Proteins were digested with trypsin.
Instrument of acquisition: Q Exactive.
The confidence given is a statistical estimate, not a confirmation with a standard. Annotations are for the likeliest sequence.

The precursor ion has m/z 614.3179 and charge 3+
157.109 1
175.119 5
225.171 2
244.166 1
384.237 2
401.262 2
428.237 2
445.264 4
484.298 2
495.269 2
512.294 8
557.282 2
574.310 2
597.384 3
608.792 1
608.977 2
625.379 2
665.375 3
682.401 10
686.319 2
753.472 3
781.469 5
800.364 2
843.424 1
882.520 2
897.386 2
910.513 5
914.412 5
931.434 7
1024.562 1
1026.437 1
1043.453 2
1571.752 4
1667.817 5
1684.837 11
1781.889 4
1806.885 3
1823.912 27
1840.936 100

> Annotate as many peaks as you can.
m/z 175.119: y1
m/z 445.264: y3
m/z 574.310: y4
m/z 931.434: y7
m/z 608.792: y10 2+
m/z 1571.752: y13
m/z 1684.837: y14
m/z 384.237: b3
m/z 512.294: b4
m/z 625.379: b5
m/z 682.401: b6
m/z 781.469: b7
m/z 910.513: b8
m/z 1024.562: b9
m/z 157.109: y1-H2O
m/z 428.237: y3-NH3
m/z 557.282: y4-NH3
m/z 686.319: y5-NH3
m/z 800.364: y6-NH3
m/z 914.412: y7-NH3
m/z 1043.453: y8-NH3
m/z 1667.817: y14-NH3
m/z 495.269: b4-NH3
m/z 665.375: b6-NH3
m/z 484.298: a4
m/z 597.384: a5
m/z 753.472: a7
m/z 882.520: a8
m/z 1840.936: parent

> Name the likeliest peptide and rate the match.
RLNQIGVENNEENRR
Confidence: confident, 99%

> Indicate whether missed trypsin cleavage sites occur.
Total missed: 2 (after R1 and R14).

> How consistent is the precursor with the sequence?
Since the calculated m/z is 614.3173, the error works out to +1.0 ppm.

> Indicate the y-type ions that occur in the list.
y1, y3, y4, y7, y10, y13 and y14.